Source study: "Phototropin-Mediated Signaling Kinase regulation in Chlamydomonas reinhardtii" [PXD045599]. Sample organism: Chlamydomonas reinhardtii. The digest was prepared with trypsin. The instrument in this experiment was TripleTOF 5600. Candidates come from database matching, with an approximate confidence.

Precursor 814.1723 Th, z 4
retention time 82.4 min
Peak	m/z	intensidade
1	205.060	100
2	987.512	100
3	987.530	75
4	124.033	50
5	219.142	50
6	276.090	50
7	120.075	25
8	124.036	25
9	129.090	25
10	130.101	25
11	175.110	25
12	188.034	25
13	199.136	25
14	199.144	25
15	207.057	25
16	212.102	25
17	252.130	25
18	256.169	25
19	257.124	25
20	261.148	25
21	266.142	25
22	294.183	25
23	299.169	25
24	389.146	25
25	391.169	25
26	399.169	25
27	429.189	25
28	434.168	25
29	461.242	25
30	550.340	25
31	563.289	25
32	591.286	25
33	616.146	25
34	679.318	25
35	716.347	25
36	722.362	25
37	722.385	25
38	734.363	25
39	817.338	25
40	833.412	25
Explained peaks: 550.340 = y4; 722.385 = y6; 987.512 = y8; 205.060 = b2; 833.412 = y7-NH3; 212.102 = b3-CH4SO; 299.169 = int. ALN; 434.168 = int. FGND
Putative IDs:
  GM(ox)ALNLQADHVGVVVFGNDSLIHQGDLVYR [0.60]
Observed mass: 3252.660 Da